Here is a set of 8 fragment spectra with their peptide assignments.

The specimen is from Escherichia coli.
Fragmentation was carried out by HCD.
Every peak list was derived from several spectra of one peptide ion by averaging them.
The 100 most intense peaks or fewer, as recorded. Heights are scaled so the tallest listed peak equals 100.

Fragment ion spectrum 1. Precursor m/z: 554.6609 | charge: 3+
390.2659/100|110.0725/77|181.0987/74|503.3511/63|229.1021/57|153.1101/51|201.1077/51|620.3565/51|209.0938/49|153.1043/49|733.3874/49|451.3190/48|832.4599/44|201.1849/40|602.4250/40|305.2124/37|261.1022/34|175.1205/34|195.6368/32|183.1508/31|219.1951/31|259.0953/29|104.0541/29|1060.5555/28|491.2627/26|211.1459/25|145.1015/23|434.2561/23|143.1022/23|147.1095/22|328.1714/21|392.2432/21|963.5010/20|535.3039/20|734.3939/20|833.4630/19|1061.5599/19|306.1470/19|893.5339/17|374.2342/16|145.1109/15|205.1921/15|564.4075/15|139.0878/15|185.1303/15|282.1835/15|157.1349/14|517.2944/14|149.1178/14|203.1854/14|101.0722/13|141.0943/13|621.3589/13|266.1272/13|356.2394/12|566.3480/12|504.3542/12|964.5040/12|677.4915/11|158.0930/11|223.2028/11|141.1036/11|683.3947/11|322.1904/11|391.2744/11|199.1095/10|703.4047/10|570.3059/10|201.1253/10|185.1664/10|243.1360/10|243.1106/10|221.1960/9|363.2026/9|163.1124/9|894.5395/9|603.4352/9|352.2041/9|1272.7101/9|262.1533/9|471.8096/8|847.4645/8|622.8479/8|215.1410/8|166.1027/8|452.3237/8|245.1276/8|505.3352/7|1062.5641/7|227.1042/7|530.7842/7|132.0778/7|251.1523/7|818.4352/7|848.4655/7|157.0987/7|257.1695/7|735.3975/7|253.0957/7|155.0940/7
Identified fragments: 451.3190 is y1+, 566.3480 is y2+, 703.4047 is y3+, 352.2041 is y3++, 818.4352 is y4+, 1060.5555 is y6+, 530.7842 is y6++, 622.8479 is y8++, 602.4250 is b3+, 110.0725 is immonium H, 305.2124 is cleaved tag, 452.3237 is y1+ isotope, 603.4352 is b3+ isotope, 1061.5599 is y6+ isotope, 1062.5641 is y6+ 2nd isotope
Potential peptides:
1. [iTRAQ8plex]-LAIELDHDK[iTRAQ8plex] (good)
Mods: an iTRAQ 8-plex tag on the N-terminus and an iTRAQ 8-plex tag on K9
Calculated mass: 1660.9609 Da
Cleavages seen: 6 of 8
Residues whose order the peaks leave open: A2-I3, E4-L5

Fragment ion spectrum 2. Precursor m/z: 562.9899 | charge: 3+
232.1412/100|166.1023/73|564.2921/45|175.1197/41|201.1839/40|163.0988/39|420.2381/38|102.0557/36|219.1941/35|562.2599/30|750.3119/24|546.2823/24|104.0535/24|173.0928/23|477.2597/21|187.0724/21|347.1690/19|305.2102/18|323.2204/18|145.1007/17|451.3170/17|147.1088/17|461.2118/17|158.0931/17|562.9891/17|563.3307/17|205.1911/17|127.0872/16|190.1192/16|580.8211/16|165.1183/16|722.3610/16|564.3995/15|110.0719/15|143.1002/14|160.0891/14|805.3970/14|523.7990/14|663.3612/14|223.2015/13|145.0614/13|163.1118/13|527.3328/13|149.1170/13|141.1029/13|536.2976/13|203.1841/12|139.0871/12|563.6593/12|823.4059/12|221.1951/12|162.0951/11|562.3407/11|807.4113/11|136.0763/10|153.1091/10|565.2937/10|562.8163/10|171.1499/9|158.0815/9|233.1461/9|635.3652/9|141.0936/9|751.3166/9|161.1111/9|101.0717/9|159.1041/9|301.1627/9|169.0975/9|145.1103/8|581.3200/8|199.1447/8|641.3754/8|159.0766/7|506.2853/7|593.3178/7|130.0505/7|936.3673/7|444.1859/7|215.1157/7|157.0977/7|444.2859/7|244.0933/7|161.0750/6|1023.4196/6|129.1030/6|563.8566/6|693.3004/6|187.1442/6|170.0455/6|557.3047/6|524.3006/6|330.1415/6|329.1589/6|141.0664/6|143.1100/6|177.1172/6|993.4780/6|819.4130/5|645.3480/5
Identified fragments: 175.1197 is y1+, 527.3328 is y5+, 641.3754 is y6+, 523.7990 is b6++, 580.8211 is b7++, 158.0931 is y1-NH3+, 562.9891 is precursor+++, 101.0717 is immonium Q, 305.2102 is cleaved tag, 524.3006 is b6++ isotope, 563.3307 is precursor+++ isotope, 563.6593 is precursor+++ 2nd isotope, 581.3200 is b7++ isotope
Potential peptides:
1. [iTRAQ8plex]-RLTQQDNPAIAR (good)
Mods: an iTRAQ 8-plex tag on the N-terminus
Calculated mass: 1685.9480 Da
Cleavages seen: 3 of 11
Residues whose order the peaks leave open: R1-D6, P8-A11

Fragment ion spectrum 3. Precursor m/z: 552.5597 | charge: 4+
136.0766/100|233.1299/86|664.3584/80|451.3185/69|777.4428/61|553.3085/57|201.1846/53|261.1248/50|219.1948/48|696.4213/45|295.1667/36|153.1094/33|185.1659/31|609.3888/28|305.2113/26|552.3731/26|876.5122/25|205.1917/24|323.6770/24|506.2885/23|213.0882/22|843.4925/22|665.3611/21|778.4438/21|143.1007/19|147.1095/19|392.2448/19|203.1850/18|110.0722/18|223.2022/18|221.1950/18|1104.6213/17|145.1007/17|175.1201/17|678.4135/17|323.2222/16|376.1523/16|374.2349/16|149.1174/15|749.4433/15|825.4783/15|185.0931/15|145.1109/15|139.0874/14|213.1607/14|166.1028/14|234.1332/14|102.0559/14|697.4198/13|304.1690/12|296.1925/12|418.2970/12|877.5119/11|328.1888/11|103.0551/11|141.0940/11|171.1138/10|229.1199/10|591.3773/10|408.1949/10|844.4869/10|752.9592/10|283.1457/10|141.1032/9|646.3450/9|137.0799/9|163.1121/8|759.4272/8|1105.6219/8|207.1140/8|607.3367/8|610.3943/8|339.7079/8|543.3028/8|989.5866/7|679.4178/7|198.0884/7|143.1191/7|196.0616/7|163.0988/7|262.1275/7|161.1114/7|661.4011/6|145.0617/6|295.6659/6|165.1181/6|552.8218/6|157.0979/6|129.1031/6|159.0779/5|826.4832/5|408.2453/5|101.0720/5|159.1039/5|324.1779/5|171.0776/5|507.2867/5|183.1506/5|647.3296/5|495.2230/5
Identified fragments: 451.3185 is y1+, 609.3888 is y3+, 696.4213 is y4+, 843.4925 is y5+, 392.2448 is b1+, 506.2885 is b2+, 607.3367 is b3+, 664.3584 is b4+, 777.4428 is b5+, 876.5122 is b6+, 989.5866 is b7+, 1104.6213 is b8+, 591.3773 is y3-H2O+, 296.1925 is y3-H2O++, 678.4135 is y4-H2O+, 339.7079 is y4-H2O++, 825.4783 is y5-H2O+, 543.3028 is y7-H2O++, 646.3450 is b4-H2O+, 647.3296 is b4-NH3+, 759.4272 is b5-H2O+, 749.4433 is a5+, 328.1888 is int VID, 376.1523 is int DPY, 408.1949 is int PYF, 495.2230 is int PYFS, 136.0766 is immonium Y, 305.2113 is cleaved tag, 137.0799 is immonium Y isotope, 507.2867 is b2+ isotope, 610.3943 is y3+ isotope, 665.3611 is b4+ isotope, 679.4178 is y4-H2O+ isotope, 697.4198 is y4+ isotope, 778.4438 is b5+ isotope, 826.4832 is y5-H2O+ isotope, 844.4869 is y5+ isotope, 877.5119 is b6+ isotope, 1105.6219 is b8+ isotope
Potential peptides:
1. [iTRAQ8plex]-SNTGLVIDPYFSGTK[iTRAQ8plex] (firm)
Mods: an iTRAQ 8-plex tag on the N-terminus and an iTRAQ 8-plex tag on K15
Calculated mass: 2206.2095 Da
Cleavages seen: 12 of 14
Residues whose order the peaks leave open: P9-Y10, G13-T14

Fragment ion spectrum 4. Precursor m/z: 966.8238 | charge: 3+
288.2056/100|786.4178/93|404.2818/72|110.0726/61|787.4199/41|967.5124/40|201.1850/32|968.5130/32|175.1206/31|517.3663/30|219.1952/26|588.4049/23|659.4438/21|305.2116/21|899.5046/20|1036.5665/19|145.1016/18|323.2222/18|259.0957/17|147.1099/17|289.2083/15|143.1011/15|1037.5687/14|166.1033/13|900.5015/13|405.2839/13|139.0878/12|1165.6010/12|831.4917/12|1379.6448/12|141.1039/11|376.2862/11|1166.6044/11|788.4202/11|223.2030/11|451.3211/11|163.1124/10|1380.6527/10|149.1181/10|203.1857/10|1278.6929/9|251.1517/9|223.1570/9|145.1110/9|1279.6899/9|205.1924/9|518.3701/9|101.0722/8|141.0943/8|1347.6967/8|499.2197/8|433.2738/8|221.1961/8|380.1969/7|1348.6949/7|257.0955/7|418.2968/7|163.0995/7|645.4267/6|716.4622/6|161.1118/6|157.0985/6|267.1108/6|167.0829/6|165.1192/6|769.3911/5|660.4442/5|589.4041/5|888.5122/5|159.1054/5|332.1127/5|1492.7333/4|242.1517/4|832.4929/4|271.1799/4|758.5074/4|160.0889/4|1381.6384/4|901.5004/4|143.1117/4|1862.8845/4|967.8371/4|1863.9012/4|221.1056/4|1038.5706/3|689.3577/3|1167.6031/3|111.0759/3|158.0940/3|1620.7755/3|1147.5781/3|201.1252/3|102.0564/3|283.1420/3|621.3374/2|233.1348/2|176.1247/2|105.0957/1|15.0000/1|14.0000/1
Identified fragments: 175.1206 is y1+, 288.2056 is y2+, 689.3577 is y6+, 786.4178 is y7+, 899.5046 is y8+, 1036.5665 is y9+, 1165.6010 is y10+, 1278.6929 is y11+, 404.2818 is b1+, 517.3663 is b2+, 588.4049 is b3+, 659.4438 is b4+, 716.4622 is b5+, 831.4917 is b6+, 888.5122 is b7+, 1379.6448 is b11+, 1492.7333 is b12+, 1620.7755 is b13+, 158.0940 is y1-NH3+, 271.1799 is y2-NH3+, 769.3911 is y7-NH3+, 1147.5781 is y10-H2O+, 376.2862 is a1+, 223.1570 is int HL-CO, 242.1517 is int LQ, 251.1517 is int HL, 267.1108 is int EH, 283.1420 is int PAN, 332.1127 is int TDD, 380.1969 is int LEH, 499.2197 is int PANTD, 101.0722 is immonium Q, 102.0564 is immonium E, 110.0726 is immonium H, 305.2116 is cleaved tag, 111.0759 is immonium H isotope, 176.1247 is y1+ isotope, 289.2083 is y2+ isotope, 405.2839 is b1+ isotope, 518.3701 is b2+ isotope, 589.4041 is b3+ isotope, 660.4442 is b4+ isotope, 787.4199 is y7+ isotope, 788.4202 is y7+ 2nd isotope, 832.4929 is b6+ isotope, 900.5015 is y8+ isotope, 901.5004 is y8+ 2nd isotope, 1037.5687 is y9+ isotope, 1038.5706 is y9+ 2nd isotope, 1166.6044 is y10+ isotope, 1167.6031 is y10+ 2nd isotope, 1279.6899 is y11+ isotope, 1380.6527 is b11+ isotope, 1381.6384 is b11+ 2nd isotope
Potential peptides:
1. [iTRAQ8plex]-VIAAGN[Deamidated]GC[Carbamidomethyl]TDDLQLEHLPANTDIR (firm)
Mods: an iTRAQ 8-plex tag on the N-terminus, deamidation on N6 and carbamidomethylation on C8
Calculated mass: 2897.4496 Da
Cleavages seen: 17 of 23
Residues whose order the peaks leave open: C8-D11, A19-D22

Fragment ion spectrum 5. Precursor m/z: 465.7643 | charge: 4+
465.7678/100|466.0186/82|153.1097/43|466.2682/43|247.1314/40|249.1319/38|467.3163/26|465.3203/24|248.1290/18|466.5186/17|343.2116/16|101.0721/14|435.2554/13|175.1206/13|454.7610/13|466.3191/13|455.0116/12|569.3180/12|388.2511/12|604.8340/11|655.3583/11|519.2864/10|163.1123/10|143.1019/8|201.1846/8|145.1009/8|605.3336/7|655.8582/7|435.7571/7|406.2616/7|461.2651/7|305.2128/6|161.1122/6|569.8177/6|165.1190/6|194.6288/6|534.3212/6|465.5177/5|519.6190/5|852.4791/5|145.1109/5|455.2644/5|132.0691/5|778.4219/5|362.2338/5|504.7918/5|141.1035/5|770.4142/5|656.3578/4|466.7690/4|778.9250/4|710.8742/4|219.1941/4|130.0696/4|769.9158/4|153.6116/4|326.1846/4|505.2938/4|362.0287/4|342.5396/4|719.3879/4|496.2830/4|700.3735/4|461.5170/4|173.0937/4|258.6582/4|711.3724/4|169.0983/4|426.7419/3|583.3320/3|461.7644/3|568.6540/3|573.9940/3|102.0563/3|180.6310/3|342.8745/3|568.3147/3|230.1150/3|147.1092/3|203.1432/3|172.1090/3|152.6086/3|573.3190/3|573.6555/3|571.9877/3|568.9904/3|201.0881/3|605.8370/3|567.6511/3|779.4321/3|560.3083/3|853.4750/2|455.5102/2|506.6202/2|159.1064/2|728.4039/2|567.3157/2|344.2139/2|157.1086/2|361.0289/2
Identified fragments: 175.1206 is y1+, 343.2116 is y3+, 172.1090 is y3++, 435.2554 is y8++, 342.5396 is y9+++, 406.2616 is b1+, 534.3212 is b2+, 496.2830 is b6++, 506.6202 is b11+++, 157.1086 is y1-H2O+, 326.1846 is y3-NH3+, 583.3320 is y5-NH3+, 852.4791 is y8-NH3+, 426.7419 is y8-NH3++, 504.7918 is y9-NH3++, 569.3180 is y10-NH3++, 604.8340 is y11-NH3++, 655.3583 is y12-NH3++, 719.3879 is y13-NH3++, 461.2651 is precursor-H2O++++, 461.5170 is precursor-NH3++++, 465.7678 is precursor++++, 101.0721 is immonium Q, 102.0563 is immonium E, 305.2128 is cleaved tag, 342.8745 is y9+++ isotope, 344.2139 is y3+ isotope, 435.7571 is y8++ isotope, 461.7644 is precursor-NH3++++ isotope, 466.0186 is precursor++++ isotope, 466.2682 is precursor++++ 2nd isotope, 466.5186 is precursor++++ 3rd isotope, 505.2938 is y9-NH3++ isotope, 569.8177 is y10-NH3++ isotope, 605.3336 is y11-NH3++ isotope, 605.8370 is y11-NH3++ 2nd isotope, 655.8582 is y12-NH3++ isotope, 656.3578 is y12-NH3++ 2nd isotope, 853.4750 is y8-NH3+ isotope
Potential peptides:
1. [iTRAQ8plex]-TQTAERPATTRPAR (firm)
Mods: an iTRAQ 8-plex tag on the N-terminus
Calculated mass: 1859.0280 Da
Cleavages seen: 6 of 13
Residues whose order the peaks leave open: T3-E5, P7-R11, P12-A13

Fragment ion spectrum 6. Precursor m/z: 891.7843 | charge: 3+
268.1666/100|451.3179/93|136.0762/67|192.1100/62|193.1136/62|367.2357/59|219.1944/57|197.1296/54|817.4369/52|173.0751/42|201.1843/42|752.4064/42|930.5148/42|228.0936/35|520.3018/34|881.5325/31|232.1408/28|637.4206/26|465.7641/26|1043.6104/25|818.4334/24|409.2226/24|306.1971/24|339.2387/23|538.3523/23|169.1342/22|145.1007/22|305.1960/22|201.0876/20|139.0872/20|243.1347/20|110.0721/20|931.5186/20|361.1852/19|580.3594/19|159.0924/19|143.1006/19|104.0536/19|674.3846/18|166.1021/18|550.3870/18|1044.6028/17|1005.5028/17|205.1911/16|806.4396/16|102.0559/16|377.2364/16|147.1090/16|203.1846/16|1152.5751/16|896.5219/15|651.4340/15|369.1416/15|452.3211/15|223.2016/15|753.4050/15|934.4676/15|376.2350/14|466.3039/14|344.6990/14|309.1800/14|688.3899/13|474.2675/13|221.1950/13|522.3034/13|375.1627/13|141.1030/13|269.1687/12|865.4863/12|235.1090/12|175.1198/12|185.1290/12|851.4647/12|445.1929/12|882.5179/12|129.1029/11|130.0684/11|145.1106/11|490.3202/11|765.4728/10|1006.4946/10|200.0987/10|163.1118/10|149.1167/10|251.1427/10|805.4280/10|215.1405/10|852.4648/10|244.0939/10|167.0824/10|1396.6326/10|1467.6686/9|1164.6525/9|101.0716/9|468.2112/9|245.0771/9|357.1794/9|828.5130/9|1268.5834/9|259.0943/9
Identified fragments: 175.1198 is y1+, 232.1408 is y2+, 361.1852 is y3+, 474.2675 is y4+, 674.3846 is y6+, 805.4280 is y7+, 934.4676 is y8+, 1005.5028 is y9+, 1152.5751 is y10+, 1396.6326 is y12+, 1467.6686 is y13+, 520.3018 is b2+, 688.3899 is b4+, 817.4369 is b5+, 930.5148 is b6+, 1043.6104 is b7+, 102.0559 is immonium E, 104.0536 is immonium M, 136.0762 is immonium Y, 818.4334 is b5+ isotope, 931.5186 is b6+ isotope, 1006.4946 is y9+ isotope, 1044.6028 is b7+ isotope
Potential peptides:
1. [iTRAQ8plex]-TNPAELLYAEDFAEMSLIEGR (firm)
Mods: an iTRAQ 8-plex tag on the N-terminus
Calculated mass: 2672.3310 Da
Cleavages seen: 16 of 20
Residues whose order the peaks leave open: T1-N2, P3-A4, E10-D11, S16-L17

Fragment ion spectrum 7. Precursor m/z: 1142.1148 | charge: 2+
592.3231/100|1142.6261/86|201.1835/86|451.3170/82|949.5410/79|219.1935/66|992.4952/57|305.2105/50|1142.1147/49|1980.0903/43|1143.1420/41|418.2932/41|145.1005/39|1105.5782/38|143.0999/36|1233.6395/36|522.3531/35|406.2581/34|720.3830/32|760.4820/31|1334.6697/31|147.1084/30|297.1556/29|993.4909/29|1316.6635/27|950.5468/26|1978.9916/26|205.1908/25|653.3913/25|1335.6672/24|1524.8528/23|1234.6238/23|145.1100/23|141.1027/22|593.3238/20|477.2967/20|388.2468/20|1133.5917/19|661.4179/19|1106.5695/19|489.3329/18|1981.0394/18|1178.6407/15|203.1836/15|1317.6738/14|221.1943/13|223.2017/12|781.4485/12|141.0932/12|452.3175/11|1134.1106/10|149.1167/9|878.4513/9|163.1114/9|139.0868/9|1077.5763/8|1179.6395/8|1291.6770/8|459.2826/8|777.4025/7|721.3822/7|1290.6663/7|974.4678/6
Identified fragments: 451.3170 is y1+, 522.3531 is y2+, 653.3913 is y3+, 781.4485 is y4+, 949.5410 is y6+, 1178.6407 is y8+, 406.2581 is b1+, 477.2967 is b2+, 592.3231 is b3+, 720.3830 is b4+, 777.4025 is b5+, 878.4513 is b6+, 992.4952 is b7+, 1105.5782 is b8+, 1233.6395 is b9+, 1334.6697 is b10+, 459.2826 is b2-H2O+, 1316.6635 is b10-H2O+, 1077.5763 is a8+, 1133.5917 is precursor-NH3++, 1142.1147 is precursor++, 297.1556 is int PAQ, 305.2105 is cleaved tag, 452.3175 is y1+ isotope, 593.3238 is b3+ isotope, 721.3822 is b4+ isotope, 950.5468 is y6+ isotope, 993.4909 is b7+ isotope, 1106.5695 is b8+ isotope, 1134.1106 is precursor-NH3++ isotope, 1142.6261 is precursor++ isotope, 1143.1420 is precursor++ 2nd isotope, 1179.6395 is y8+ isotope, 1234.6238 is b9+ isotope, 1317.6738 is b10-H2O+ isotope, 1335.6672 is b10+ isotope
Potential peptides:
1. [iTRAQ8plex]-TADQGTNIQTPAQMAK[iTRAQ8plex] (firm)
Mods: an iTRAQ 8-plex tag on the N-terminus and an iTRAQ 8-plex tag on K16
Calculated mass: 2282.2150 Da
Cleavages seen: 14 of 15
Residues whose order the peaks leave open: P11-A12

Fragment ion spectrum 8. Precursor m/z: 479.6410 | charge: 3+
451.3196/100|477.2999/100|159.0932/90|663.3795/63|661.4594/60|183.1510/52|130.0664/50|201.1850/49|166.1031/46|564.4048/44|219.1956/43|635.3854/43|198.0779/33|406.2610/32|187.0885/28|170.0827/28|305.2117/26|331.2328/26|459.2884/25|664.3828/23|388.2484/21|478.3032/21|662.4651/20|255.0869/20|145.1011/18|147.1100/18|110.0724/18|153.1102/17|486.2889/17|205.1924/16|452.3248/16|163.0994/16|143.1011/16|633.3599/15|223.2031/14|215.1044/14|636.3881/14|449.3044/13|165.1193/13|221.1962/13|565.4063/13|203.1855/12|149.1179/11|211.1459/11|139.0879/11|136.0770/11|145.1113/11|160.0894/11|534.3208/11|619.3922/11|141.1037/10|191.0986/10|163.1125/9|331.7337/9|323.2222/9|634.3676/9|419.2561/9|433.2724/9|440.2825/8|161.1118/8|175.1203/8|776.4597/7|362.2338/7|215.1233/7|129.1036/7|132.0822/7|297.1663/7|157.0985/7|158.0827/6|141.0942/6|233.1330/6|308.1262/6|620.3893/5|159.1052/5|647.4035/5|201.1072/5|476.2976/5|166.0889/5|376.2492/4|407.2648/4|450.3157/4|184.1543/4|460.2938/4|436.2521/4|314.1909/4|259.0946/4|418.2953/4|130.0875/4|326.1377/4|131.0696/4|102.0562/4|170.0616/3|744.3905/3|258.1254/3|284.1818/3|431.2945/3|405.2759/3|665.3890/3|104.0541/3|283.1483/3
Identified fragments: 451.3196 is y1+, 564.4048 is y2+, 661.4594 is y3+, 331.2328 is y3++, 406.2610 is b1+, 477.2999 is b2+, 663.3795 is b3+, 776.4597 is b4+, 459.2884 is b2-H2O+, 449.3044 is a2+, 635.3854 is a3+, 159.0932 is immonium W, 305.2117 is cleaved tag, 331.7337 is y3++ isotope, 407.2648 is b1+ isotope, 450.3157 is a2+ isotope, 452.3248 is y1+ isotope, 460.2938 is b2-H2O+ isotope, 478.3032 is b2+ isotope, 565.4063 is y2+ isotope, 636.3881 is a3+ isotope, 662.4651 is y3+ isotope, 664.3828 is b3+ isotope, 665.3890 is b3+ 2nd isotope
Potential peptides:
1. [iTRAQ8plex]-TAWIPLK[iTRAQ8plex] (firm)
Mods: an iTRAQ 8-plex tag on the N-terminus and an iTRAQ 8-plex tag on K7
Calculated mass: 1435.9012 Da
Cleavages seen: 6 of 6
Residues whose order the peaks leave open: none